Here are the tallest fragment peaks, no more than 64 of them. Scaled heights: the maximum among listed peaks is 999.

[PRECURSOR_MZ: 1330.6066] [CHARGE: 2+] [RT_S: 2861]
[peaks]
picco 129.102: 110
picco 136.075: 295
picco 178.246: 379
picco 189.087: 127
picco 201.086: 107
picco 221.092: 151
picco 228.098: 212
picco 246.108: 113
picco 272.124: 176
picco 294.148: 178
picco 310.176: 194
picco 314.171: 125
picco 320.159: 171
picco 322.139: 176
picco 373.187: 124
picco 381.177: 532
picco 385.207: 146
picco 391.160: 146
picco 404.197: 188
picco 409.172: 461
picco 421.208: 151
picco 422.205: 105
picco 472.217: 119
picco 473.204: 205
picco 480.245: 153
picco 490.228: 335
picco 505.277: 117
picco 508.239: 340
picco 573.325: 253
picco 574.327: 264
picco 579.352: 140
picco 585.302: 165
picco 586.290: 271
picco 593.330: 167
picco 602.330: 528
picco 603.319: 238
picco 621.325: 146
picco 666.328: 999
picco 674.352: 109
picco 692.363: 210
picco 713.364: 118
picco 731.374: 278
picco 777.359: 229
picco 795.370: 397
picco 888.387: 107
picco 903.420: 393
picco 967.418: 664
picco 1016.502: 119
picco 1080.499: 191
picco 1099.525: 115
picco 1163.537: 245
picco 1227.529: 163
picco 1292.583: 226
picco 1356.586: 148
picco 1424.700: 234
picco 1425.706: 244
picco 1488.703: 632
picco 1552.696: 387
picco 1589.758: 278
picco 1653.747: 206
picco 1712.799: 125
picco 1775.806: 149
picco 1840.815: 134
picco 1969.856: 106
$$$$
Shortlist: {"STGYVLAEADTPVEM[Oxidation]IGDEPFQM[Oxidation]K": "firm"}
Modified residues: oxidation on M15 and oxidation on M23; Chemical formula: C115H178N26O42S2; Theoretical neutral mass: 2659.2033 Da; Error: -1.8 ppm; Explained intensity: 82%; Bonds covered: 16 of 23; Taxon: Prevotella intermedia; Precursor neutral mass: 2659.199 Da
Annotated peaks: 129.102 = y1-18, 136.075 = imm Y, 189.087 = b2, 201.086 = internal AE, 221.092 = internal GY, 228.098 = b3-18, 246.108 = b3, 272.124 = internal AEA, 294.148 = y2, 314.171 = internal LAE, 320.159 = internal GYV, 322.139 = internal TGY, 373.187 = internal PFQ, 381.177 = a4, 385.207 = internal LAEA, 391.160 = b4-18, 404.197 = y3-18, 409.172 = b4, 421.208 = internal TGYV, 422.205 = y3, 473.204 = internal PVEM[Oxidation], 480.245 = a5, 490.228 = b5-18, 505.277 = y4-64, 508.239 = b5, 586.290 = internal PVEM[Oxidation]I, 593.330 = a6, 602.330 = y5-64, 603.319 = b6-18, 621.325 = b6, 666.328 = y5, 674.352 = b7-18, 692.363 = b7, 731.374 = y6-64, 777.359 = y6-18, 795.370 = y6, 903.420 = y8-64, 967.418 = y8, 1016.502 = y9-64, 1080.499 = y9, 1163.537 = y10-64, 1227.529 = y10, 1292.583 = y11-64, 1356.586 = y11, 1488.703 = y13-64, 1552.696 = y13, 1589.758 = y14-64, 1653.747 = y14, 1775.806 = y16-64

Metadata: Sample species: Prevotella intermedia ATCC 25611 = DSM 20706. Sample details: strain: ATCC 25611. The proteins underwent trypsin digestion. Mass spectrometer: Orbitrap Fusion Lumos.